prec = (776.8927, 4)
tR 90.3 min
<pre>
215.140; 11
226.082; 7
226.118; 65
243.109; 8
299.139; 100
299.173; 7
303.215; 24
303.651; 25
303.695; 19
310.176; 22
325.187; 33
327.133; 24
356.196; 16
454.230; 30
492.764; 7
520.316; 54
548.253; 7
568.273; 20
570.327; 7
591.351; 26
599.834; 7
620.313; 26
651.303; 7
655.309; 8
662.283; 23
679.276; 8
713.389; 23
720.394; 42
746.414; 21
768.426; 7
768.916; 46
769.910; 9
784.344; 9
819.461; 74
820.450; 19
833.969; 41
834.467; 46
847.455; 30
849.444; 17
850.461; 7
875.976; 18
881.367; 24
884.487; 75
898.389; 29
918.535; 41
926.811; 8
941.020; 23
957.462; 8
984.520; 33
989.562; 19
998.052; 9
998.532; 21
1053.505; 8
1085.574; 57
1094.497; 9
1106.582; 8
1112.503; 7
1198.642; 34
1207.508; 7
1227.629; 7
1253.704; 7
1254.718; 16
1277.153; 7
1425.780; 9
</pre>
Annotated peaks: 303.215 [y2 +RK], 746.414 [y7], 847.455 [y8 +T], 984.520 [y9 +H], 492.764 [y9^2], 1085.574 [y10 +T], 1198.642 [y11 +L], 599.834 [y11^2], 1425.780 [y13 +NL], 713.389 [y13^2], 833.969 [y15^2 +IQ], 884.487 [y16^2 +T], 941.020 [y17^2 +I], 998.052 [y18^2 +N], 1227.629 [y22^2], 1277.153 [y23^2 +V], 926.811 [y25^3 +PQ], 327.133 [b2 +YY], 651.303 [b5 +PQV], 768.426 [y14-H2O^2], 768.916 [y14-NH3^2], 875.976 [y16-NH3^2], 1207.508 [b10-NH3], 299.139 [a2], 215.140 [int IT], 226.118 [int PQ], 243.109 [int QN], 325.187 [int PQV], 454.230 [int PQVE], 568.273 [int PQVEN], 834.467 [y15^2 M+1]
Proposed peptides:
1. YYPQVENSENITIQNLLTHTSGLADRK (prob. 90%)
PTMs: none
Calculated mass: 3103.5574 Da
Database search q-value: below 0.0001
Protein's organism: Streptococcus mutans
Order taken from the database: P3-Q4, E6-E9, I13-Q14, N15-L16, S21-D25, R26-K27

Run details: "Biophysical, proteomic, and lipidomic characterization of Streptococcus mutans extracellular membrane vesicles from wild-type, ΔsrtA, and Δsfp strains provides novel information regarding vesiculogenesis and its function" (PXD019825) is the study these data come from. The sample was obtained from Streptococcus mutans serotype C. Sample conditions: material: cytoplasmic membrane; medium: Terleckyj defined medium; genotype: wild type. Enzyme used for proteolysis: trypsin. The instrument was Q Exactive HF.